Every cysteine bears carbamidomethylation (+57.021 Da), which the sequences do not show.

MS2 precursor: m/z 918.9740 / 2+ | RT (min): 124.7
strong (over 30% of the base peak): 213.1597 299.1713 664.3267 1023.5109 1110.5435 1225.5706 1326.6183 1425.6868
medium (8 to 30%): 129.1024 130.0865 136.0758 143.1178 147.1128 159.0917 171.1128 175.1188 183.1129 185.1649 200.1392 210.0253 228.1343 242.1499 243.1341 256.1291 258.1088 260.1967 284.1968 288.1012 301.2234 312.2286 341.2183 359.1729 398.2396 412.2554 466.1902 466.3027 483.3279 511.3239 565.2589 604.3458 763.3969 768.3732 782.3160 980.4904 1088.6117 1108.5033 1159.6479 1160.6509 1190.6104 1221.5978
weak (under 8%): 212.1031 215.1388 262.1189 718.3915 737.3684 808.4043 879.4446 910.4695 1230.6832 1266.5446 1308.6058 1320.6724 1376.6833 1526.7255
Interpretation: IGIQVTDSPYVVVCMR (firm, 99%)
PTMs: only the fixed ones | Theoretical neutral mass: 1835.9274 Da | Bond coverage: 12 of 15 | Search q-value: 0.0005 | Protein: phosphoenolpyruvate carboxykinase (GTP) (PLOB_00004381, A0ABN8QBF0) | Species: Porites lobata
Assignments: 1326.6183 y11 | 1023.5109 y8 | 1110.5435 y9 | 299.1713 internal-GIQ | 1225.5706 y10 | 1425.6868 y12 | 664.3267 y5 | 412.2554 b4 | 242.1499 internal-IQ | 398.2396 internal-GIQV | 466.1902 y3 | 565.2589 y4 | 200.1392 internal-QV-CO | 228.1343 internal-QV | 171.1128 b2 | 136.0758 immonium Y | 284.1968 b3 | 175.1188 y1 | 511.3239 b5 | 483.3279 a5 | 768.3732 y13-H2O^2 | 143.1178 a2 | 763.3969 y6 | 359.1729 internal-VVC | 341.2183 internal-IQV | 1308.6058 y11-H2O

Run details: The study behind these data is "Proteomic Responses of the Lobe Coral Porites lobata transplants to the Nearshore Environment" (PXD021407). The sample material stems from Porites lobata. Reciprocal transplant experiment with lobe coral colonies from a polluted nearshore site and a less polluted offshore site, testing whether the populations are locally adapted. Fragments of three colonies per population were back- or cross-transplanted for 30 days (4 origin-by-site treatments) and the coral host proteome was compared. Digestion was done with trypsin. Instrument: Q Exactive, HCD.